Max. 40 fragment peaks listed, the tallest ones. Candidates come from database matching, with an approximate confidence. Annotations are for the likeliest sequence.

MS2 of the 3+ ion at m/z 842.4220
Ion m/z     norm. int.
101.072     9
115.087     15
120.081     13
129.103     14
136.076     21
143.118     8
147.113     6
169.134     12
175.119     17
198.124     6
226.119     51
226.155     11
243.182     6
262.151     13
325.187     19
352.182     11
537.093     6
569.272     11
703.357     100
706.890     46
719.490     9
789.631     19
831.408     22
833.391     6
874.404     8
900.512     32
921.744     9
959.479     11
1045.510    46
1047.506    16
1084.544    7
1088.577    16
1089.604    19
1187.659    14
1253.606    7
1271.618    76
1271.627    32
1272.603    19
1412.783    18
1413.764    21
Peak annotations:
y6: 703.36
y11: 1271.62
y7: 831.41
internal-GGPL: 325.19
y1: 175.12
y2: 262.15
immonium F: 120.08
y8: 959.48
y6^2: 352.18
internal-PQSQQ: 569.27
immonium Q: 101.07
a2: 143.12
y11-H2O: 1253.61
Putative IDs: {"AVPVNSSQFGGPLPQSQQPC[+57.0215]ALSR": 0.90}
Modifications: carbamidomethylation on C20; Elemental formula: C108H173N33O35S; Monoisotopic mass: 2524.2493 Da; Explained intensity: 40%; Backbone bonds with an ion: 6 of 23; Source protein: PH-like domain-containing protein (Tb08.29O4.520, Q57VM5); Location: 473-496; Observed mass: 2524.244 Da

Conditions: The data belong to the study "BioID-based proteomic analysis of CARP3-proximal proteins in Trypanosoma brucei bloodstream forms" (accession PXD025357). The sample comes from Trypanosoma brucei. Proteins were proteolysed with trypsin. Instrument for these spectra: Q Exactive. Where isotope peaks gave a fragment's charge, it was converted to its singly charged m/z.